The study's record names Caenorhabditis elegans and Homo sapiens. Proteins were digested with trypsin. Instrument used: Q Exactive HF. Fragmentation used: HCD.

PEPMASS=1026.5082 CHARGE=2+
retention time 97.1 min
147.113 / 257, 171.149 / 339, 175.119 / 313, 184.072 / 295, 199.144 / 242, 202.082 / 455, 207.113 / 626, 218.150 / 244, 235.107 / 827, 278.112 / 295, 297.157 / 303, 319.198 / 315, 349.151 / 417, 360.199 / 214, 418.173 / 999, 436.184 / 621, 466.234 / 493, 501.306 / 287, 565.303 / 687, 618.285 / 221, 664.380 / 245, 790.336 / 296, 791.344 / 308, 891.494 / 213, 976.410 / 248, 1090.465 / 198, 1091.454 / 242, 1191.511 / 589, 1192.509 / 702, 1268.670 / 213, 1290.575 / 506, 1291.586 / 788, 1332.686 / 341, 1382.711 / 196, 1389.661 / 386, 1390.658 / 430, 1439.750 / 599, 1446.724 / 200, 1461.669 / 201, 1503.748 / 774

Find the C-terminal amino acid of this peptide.
Lysine [K].

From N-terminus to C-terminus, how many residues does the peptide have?
20 residues.

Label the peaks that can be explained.
147.113 is y(1), 218.150 is y(2), 319.198 is y(3), 466.234 is y(4), 565.303 is y(5), 891.494 is y(8), 1332.686 is y(12), 1446.724 is y(14), 1503.748 is y(15), 235.107 is b(2), 349.151 is b(3), 436.184 is b(4), 501.306 is y(5)-CH4SO, 1439.750 is y(15)-CH4SO, 418.173 is b(4)-H2O, 207.113 is a(2), 171.149 is int(VV-CO), 184.072 is int(NS-H2O), 199.144 is int(VV), 202.082 is int(NS), 278.112 is int(YN)

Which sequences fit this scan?
AYNSIGGGPNTENLVVM[+15.9949]TAK, very high, 99%

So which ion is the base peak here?
m/z 418.173 is assigned as b(4)-H2O, that is, the first 4 residues (AYNS), charge 1+ after loss of water.

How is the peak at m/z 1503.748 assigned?
At m/z 1503.748 the ion is y(15), which denotes the last 15 residues (GGGPNTENLVVMTAK), charge 1+.

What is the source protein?
Fibronectin type-III domain-containing protein (let-805, Q9UB28, Caenorhabditis elegans), residues 2093 to 2112.

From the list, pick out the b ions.
b2, b3 and b4.